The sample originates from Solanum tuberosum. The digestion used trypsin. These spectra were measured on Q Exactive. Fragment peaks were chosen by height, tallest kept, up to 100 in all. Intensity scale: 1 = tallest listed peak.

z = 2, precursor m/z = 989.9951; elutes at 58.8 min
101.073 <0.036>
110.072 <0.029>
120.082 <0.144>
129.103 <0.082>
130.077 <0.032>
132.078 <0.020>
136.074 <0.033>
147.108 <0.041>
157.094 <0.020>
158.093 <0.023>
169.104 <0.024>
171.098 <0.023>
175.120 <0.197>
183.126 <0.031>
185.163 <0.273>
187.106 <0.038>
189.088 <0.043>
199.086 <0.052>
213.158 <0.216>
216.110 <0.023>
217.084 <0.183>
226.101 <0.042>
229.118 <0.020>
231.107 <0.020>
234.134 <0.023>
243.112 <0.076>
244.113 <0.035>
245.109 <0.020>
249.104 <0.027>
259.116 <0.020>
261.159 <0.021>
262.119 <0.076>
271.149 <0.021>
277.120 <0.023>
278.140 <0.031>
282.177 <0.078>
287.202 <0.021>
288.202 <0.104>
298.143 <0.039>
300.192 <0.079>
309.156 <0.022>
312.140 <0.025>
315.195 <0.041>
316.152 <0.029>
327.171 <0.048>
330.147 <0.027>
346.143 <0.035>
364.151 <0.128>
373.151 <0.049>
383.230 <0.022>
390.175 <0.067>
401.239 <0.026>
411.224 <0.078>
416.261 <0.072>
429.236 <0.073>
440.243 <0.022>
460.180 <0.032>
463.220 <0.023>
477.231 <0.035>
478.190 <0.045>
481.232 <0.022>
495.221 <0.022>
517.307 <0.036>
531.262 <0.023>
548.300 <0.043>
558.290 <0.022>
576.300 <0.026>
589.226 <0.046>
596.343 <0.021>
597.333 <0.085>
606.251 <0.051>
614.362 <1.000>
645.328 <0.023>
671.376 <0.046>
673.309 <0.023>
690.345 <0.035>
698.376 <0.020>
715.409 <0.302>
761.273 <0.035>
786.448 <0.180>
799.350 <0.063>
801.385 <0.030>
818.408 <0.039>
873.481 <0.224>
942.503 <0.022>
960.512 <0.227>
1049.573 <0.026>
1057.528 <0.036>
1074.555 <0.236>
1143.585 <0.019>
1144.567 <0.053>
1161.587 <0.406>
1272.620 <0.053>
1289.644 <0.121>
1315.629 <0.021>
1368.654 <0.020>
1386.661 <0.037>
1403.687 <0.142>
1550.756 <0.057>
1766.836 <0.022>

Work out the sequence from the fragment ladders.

At charge 2+, a precursor m/z of 989.9951 gives a neutral mass of 1977.976 Da.

y ions: C-terminus first, starting mass water plus a proton (19.018):
y1 175.120: +156.102 = R
y2 288.202: +113.082 = L/I
y3 416.261: +128.059 = Q
y4 517.307: +101.046 = T
y5 614.362: +97.055 = P
y6 715.409: +101.047 = T
y7 786.448: +71.039 = A
y8 873.481: +87.033 = S
y9 960.512: +87.031 = S
y10 1074.555: +114.043 = N
y11 1161.587: +87.032 = S
y12 1289.644: +128.057 = Q
y13 1403.687: +114.043 = N
y14 1550.756: +147.069 = F
y16 1766.836: +216.080 = possibly D + T, or E + S
Interval from the last y ion to the full peptide (MH+): 212.15 = possibly L/I + V

b series from the N-terminal end, starting value H+ (1.007):
b2 213.158: +212.151 = possibly L/I + V
b3 300.192: +87.034 = S
b4 429.236: +129.044 = E
b5 576.300: +147.064 = F
b6 690.345: +114.045 = N
b7 818.408: +128.063 = Q

That gives [212.151 Da]SEFNQSNSSATPTQLR; these steps do not settle the rest. Each L may be isoleucine.

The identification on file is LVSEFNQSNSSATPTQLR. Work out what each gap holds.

LV weighs 212.152, for the gap of 212.151.
Peptide mass: 1977.976 Da (calculated).

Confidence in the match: 99%
Peaks accounted for:
- 614.362: y5
- 1161.587: y11
- 715.409: y6
- 185.163: a2
- 1074.555: y10
- 960.512: y9
- 873.481: y8
- 213.158: b2
- 175.120: y1
- 217.084: internal SE
- 786.448: y7
- 120.082: F immonium
- 1403.687: y13
- 364.151: internal SEF
- 1289.644: y12
- 288.202: y2
- 597.333: y5-NH3
- 300.192: b3
- 411.224: b4-H2O
- 262.119: internal FN
- 429.236: b4
- 416.261: y3
- 390.175: internal FNQ
- 1550.756: y14
- 1272.620: y12-NH3
- 1144.567: y11-NH3
- 478.190: internal SEFN
- 189.088: internal SE-CO
- 818.408: b7
- 1386.661: y13-NH3
- 1057.528: y10-NH3
- 517.307: y4
- 690.345: b6
- 801.385: b7-NH3
- 316.152: internal VSE
- 401.239: a4
- 576.300: b5
- 277.120: internal EF
- 463.220: internal VSEF
- 158.093: y1-NH3
- 645.328: y12++
- 942.503: y9-H2O
- 1766.836: y16
- 558.290: b5-H2O
- 1143.585: y11-H2O